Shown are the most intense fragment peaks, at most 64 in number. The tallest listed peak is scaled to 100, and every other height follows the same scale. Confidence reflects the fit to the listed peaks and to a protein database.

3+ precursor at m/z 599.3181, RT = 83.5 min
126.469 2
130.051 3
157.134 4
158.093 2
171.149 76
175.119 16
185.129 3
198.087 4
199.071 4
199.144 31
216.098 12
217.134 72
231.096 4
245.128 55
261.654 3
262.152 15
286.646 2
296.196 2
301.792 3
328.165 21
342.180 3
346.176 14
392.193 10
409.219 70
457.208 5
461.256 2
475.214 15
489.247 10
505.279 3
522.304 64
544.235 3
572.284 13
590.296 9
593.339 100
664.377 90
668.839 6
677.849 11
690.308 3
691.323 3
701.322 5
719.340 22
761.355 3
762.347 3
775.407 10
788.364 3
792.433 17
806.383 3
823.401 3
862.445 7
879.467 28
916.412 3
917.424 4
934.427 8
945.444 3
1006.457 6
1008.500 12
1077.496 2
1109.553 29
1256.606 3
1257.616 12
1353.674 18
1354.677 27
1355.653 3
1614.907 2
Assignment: VVPFPFTESQAAIFSR (prob. 99%)
Mods: none
Elemental formula: C85H126N20O23
Precursor error: +1.1 ppm
Share of listed intensity explained: 89%
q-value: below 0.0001
From protein: Thiol-specific monooxygenase (SMACR_02604, A0A8S9A3D5)
Species: Sordaria macrospora
Stretches of unproven order: P5-F6
Marked peaks:
126.469 2 ?
130.051 3 ?
157.134 4 internal-AI-CO
158.093 2 y1-NH3
171.149 76 a2
175.119 16 y1
185.129 3 internal-AI
198.087 4 internal-SQ-H2O
199.071 4 ?
199.144 31 b2
216.098 12 internal-SQ
217.134 72 internal-PF-CO
231.096 4 internal-TE
245.128 55 internal-PF
261.654 3 y4++
262.152 15 y2
286.646 2 ?
296.196 2 b3
301.792 3 ?
328.165 21 internal-PFT-H2O
342.180 3 internal-PFP
346.176 14 internal-PFT
392.193 10 y3-NH3
409.219 70 y3
457.208 5 ?
461.256 2 ?
475.214 15 internal-PFTE
489.247 10 internal-PFPF
505.279 3 y4-NH3
522.304 64 y4
544.235 3 ?
572.284 13 ?
590.296 9 internal-PFPFT
593.339 100 y5
664.377 90 y6
668.839 6 ?
677.849 11 ?
690.308 3 internal-PFTESQ
691.323 3 ?
701.322 5 ?
719.340 22 internal-PFPFTE
761.355 3 ?
762.347 3 ?
775.407 10 y7-NH3
788.364 3 ?
792.433 17 y7
806.383 3 ?
823.401 3 ?
862.445 7 y8-NH3
879.467 28 y8
916.412 3 ?
917.424 4 ?
934.427 8 ?
945.444 3 ?
1006.457 6 ?
1008.500 12 y9
1077.496 2 ?
1109.553 29 y10
1256.606 3 ?
1257.616 12 b12-NH3
1353.674 18 y12
1354.677 27 y12 isotope
1355.653 3 ?
1614.907 2 ?

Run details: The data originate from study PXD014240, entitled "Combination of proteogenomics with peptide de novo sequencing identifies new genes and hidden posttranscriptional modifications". The specimen is from Sordaria macrospora. Conditions of this sample: strain: R19027 (wild type); genotype: wild type; genome: PRJNA391581; material: mycelium; time: 7 days; medium: BMM liquid medium; method: trypsin digestion, pH 8. Digested with trypsin.